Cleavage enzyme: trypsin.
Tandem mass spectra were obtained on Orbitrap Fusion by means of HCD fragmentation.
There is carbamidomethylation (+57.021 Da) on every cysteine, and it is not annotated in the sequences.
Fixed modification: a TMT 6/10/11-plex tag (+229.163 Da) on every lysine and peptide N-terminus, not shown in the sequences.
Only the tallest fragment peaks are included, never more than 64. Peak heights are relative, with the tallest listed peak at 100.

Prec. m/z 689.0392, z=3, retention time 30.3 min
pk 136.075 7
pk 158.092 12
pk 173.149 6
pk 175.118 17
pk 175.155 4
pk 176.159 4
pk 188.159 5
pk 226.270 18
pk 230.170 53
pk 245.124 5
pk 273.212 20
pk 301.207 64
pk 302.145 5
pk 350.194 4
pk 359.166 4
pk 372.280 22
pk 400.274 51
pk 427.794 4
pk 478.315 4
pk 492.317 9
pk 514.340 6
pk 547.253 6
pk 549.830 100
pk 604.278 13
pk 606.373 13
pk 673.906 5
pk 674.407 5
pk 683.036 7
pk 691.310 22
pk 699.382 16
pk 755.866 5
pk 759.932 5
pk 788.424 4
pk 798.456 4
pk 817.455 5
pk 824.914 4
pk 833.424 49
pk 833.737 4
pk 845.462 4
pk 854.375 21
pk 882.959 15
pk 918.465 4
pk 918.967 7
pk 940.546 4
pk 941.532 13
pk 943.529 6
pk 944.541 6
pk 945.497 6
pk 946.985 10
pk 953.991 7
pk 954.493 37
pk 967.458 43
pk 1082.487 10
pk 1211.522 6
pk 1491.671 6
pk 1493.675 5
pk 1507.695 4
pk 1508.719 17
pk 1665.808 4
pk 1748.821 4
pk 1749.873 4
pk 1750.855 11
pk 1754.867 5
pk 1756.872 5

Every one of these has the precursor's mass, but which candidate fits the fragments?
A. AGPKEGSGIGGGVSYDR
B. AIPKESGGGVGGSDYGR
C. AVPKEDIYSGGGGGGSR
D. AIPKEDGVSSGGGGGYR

AVPKEDIYSGGGGGGSR, labeled C. Matching b and y ions: 3 for A, 3 for B, 18 for C and 3 for D.

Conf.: 0.99
Assignments:
549.830	b6 2+
301.207	b1
230.170	intact tag
400.274	b2
833.424	y15 2+
967.458	y11
372.280	a2
691.310	y9
854.375	y10
273.212	a1
175.118	y1
699.382	internal PKED
882.959	y16 2+
606.373	b7 2+
604.278	y8
158.092	y1-NH3
1082.487	y12
492.317	b5 2+
683.036	prec-H2O 3+
136.075	immonium Y
1211.522	y13
547.253	y7
759.932	b10 2+
302.145	y3-NH3
245.124	y2-NH3
845.462	b13 2+
824.914	y15-NH3 2+
427.794	b4 2+
359.166	y4-NH3